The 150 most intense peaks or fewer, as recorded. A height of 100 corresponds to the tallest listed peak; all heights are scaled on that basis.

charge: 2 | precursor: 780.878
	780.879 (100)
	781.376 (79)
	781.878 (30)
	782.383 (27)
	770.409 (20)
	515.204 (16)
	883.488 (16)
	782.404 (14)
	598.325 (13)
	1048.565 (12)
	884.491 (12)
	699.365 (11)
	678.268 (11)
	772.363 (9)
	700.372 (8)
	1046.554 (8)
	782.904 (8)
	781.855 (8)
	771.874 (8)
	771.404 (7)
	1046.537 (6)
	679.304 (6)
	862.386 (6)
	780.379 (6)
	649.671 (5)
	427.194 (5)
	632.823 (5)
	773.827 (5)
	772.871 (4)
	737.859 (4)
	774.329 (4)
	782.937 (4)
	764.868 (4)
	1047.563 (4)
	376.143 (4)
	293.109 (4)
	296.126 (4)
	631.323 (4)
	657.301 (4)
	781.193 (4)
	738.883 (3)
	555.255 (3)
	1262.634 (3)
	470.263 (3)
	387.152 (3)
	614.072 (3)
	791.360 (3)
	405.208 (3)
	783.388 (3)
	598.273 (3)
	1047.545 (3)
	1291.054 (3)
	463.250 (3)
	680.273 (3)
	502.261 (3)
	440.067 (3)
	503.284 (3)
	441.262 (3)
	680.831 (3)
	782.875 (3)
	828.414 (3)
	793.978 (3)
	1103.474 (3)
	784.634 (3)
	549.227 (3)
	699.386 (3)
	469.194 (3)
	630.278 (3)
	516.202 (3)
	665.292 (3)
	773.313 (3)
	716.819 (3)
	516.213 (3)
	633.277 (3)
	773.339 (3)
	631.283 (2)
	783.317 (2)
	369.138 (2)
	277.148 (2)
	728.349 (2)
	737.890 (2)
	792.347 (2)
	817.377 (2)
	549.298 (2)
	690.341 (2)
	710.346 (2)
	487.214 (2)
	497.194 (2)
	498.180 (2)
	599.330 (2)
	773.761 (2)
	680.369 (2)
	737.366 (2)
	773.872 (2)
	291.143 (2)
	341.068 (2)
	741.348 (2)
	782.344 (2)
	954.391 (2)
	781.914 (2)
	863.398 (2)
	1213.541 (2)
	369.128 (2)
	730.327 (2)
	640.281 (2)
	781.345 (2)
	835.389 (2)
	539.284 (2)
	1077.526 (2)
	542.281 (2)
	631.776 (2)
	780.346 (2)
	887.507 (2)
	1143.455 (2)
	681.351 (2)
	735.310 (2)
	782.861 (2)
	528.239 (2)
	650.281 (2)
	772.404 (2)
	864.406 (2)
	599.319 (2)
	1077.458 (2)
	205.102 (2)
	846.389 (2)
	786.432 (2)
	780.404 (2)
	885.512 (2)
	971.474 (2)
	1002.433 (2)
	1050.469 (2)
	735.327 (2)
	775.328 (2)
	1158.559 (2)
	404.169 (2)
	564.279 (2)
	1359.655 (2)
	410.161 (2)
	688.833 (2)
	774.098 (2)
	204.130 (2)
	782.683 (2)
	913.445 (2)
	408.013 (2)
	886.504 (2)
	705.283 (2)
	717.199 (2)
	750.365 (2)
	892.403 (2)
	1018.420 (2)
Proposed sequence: SPDSQYLATGTHVGK
Est. probability: 99%
Modified residues: none
Elemental formula: C67H105N19O24
Calculated mass: 1559.7580 Da
Explained intensity: 56%
Bond coverage: 10 of 14
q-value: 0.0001
Neutral mass: 1559.741 Da
Termini: one end was not made by the enzyme
Residues whose order the peaks leave open: G10-V13, G14-K15
What each peak is:
780.88: p++
781.38: p++ 13C
781.88: p++ 13C2
782.38: p++ 13C3
770.41: y8
515.20: b5
883.49: y9
598.33: y6
884.49: y9 13C
699.37: y7
678.27: b6
772.36: p-NH3++
700.37: y7 13C
1046.55: y10
771.87: p-H2O++
862.39: b8
772.87: p-NH3++ 13C
1047.56: y10 13C
631.32: y12++
387.15: b4
791.36: b7
405.21: int. QYL
773.34: b7-H2O
369.14: b4-H2O
728.35: y14-H2O++
487.21: a5
497.19: b5-H2O
498.18: b5-NH3
599.33: y6 13C
737.37: y14++
681.35: y7-H2O
1002.43: b10-H2O
1359.66: y13-NH3
688.83: y13++
204.13: y2

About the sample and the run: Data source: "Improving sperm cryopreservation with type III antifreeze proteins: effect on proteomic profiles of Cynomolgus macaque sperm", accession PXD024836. Experimental condition: organism: Macaca fascicularis; material: sperm. The protease used was trypsin. Mass spectrometer: timsTOF Pro.